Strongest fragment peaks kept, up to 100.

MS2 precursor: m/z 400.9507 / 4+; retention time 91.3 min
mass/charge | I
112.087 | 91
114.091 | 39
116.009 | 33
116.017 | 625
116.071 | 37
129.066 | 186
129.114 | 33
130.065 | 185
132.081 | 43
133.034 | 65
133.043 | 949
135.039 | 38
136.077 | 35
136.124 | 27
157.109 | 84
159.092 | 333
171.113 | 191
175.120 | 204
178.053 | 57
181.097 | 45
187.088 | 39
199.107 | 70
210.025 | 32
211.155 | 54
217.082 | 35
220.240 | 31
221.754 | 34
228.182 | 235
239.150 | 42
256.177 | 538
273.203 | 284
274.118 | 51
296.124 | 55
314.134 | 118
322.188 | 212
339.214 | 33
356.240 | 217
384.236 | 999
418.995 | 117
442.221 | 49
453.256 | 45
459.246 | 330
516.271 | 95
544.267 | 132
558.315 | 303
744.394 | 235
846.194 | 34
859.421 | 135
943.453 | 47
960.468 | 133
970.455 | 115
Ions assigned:
m/z 112.087: imm R-17
m/z 129.114: a1
m/z 133.043: imm C(cam)
m/z 157.109: y1-18
m/z 159.092: imm W
m/z 171.113: internal PT-28
m/z 175.120: y1
m/z 181.097: internal PT-18
m/z 199.107: internal PT
m/z 217.082: internal TD
m/z 228.182: a2
m/z 239.150: b2-17
m/z 256.177: b2
m/z 296.124: internal PTD-18
m/z 314.134: internal PTD
m/z 322.188: y2
m/z 356.240: a3
m/z 384.236: b3
m/z 442.221: y3-17
m/z 459.246: y3
m/z 516.271: a4
m/z 544.267: b4
m/z 558.315: y4
m/z 744.394: y5
m/z 859.421: y6
m/z 960.468: y7
Candidate: RVQC(cam)PTDWVHFR [firm]
Modified residues: carbamidomethylation on C4
Formula: C71H105N23O18S
Calculated mass: 1599.7729 Da
Error: +0.5 ppm
Explained intensity: 72%
Backbone bonds with an ion: 10 of 11
Protein match: Uncharacterized protein (LtaPh_3307201, A0A640KRR6)
Organism: Leishmania tarentolae
Neutral mass: 1599.774 Da

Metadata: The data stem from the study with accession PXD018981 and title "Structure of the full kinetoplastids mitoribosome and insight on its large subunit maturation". Species in the dataset: Leishmania tarentolae and Trypanosoma cruzi cruzi. Digestion protease: trypsin. Tandem mass spectra were obtained on Q Exactive.